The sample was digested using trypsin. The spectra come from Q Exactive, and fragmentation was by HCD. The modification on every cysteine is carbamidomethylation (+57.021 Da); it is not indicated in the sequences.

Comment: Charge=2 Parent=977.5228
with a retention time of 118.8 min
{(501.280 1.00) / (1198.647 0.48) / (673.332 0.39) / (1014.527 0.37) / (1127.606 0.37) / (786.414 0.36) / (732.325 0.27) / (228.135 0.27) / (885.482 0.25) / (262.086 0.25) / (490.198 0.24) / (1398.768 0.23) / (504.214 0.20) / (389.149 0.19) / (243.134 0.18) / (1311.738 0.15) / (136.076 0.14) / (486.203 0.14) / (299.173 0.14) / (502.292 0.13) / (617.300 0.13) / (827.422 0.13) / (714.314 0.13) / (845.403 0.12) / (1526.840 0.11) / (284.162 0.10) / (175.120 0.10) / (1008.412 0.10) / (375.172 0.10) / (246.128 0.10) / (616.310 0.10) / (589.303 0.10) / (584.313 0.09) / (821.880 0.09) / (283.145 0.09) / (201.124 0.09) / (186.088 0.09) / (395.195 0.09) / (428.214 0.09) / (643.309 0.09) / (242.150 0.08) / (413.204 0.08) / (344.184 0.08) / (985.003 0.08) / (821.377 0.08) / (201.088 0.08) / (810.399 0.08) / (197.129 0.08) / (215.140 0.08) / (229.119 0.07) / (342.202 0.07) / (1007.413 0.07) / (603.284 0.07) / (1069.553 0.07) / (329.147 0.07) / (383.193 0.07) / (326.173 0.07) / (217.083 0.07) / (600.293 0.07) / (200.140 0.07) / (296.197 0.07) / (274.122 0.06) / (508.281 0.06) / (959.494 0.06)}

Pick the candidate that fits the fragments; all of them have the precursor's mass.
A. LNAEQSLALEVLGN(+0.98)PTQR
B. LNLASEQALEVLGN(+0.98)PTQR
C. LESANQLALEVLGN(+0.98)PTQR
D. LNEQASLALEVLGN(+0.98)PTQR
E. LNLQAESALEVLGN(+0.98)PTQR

Answer: A, LNAEQSLALEVLGN(+0.98)PTQR.

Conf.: 99%
Fragment ions:
175.120 y1
186.088 internal NA
200.140 a2
201.088 internal AE
201.124 internal SL
215.140 internal LE-CO
228.135 b2
229.119 internal EV
243.134 internal LE
299.173 b3
329.147 internal AEQ
342.202 internal LEV
383.193 internal LGN(+0.98)P
428.214 b4
501.280 y4
616.310 y5
643.309 b6
673.332 y6
786.414 y7
810.399 b8-NH3
827.422 b8
885.482 y8
1014.527 y9
1069.553 b10
1127.606 y10
1198.647 y11
1311.738 y12
1398.768 y13
1526.840 y14